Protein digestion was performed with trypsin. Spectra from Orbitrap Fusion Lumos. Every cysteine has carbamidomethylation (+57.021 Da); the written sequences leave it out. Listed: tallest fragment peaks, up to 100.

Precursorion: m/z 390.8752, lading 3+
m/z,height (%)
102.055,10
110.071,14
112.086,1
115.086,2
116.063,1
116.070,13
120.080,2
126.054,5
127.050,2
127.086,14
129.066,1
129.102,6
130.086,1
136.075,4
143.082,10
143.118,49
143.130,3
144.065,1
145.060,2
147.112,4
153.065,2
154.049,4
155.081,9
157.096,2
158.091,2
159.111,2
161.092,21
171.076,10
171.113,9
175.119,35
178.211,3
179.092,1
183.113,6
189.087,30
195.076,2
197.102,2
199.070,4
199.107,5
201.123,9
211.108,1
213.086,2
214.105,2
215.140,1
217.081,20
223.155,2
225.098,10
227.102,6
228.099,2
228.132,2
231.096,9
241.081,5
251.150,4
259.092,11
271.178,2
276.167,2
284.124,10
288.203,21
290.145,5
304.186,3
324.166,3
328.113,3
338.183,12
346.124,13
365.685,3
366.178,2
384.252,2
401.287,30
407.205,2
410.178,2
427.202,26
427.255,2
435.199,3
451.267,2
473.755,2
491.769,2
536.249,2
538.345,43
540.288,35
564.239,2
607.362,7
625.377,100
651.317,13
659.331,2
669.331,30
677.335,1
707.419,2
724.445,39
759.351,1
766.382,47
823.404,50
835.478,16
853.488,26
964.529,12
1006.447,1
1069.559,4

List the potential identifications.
{"TSEEVSHILR": "near certain, 99%"}

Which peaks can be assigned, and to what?
102.055 (E immonium); 110.071 (H immonium); 112.086 (R-17 immonium); 158.091 (y1-17); 161.092 (a2); 171.076 (b2-18); 175.119 (y1); 189.087 (b2); 197.102 (SH-28 internal); 199.070 (SE-18 internal); 217.081 (SE internal); 223.155 (HI-28 internal); 225.098 (SH internal); 231.096 (EE-28 internal); 241.081 (EE-18 internal); 251.150 (HI internal); 259.092 (EE internal); 271.178 (y2-17); 288.203 (y2); 304.186 (y5-18^2); 324.166 (VSH internal); 328.113 (SEE-18 internal); 338.183 (SHI internal); 346.124 (SEE internal); 401.287 (y3); 451.267 (SHIL internal); 491.769 (y8^2); 538.345 (y4); 607.362 (y5-18); 625.377 (y5); 707.419 (y6-17); 724.445 (y6); 835.478 (y7-18); 853.488 (y7); 1069.559 (y9)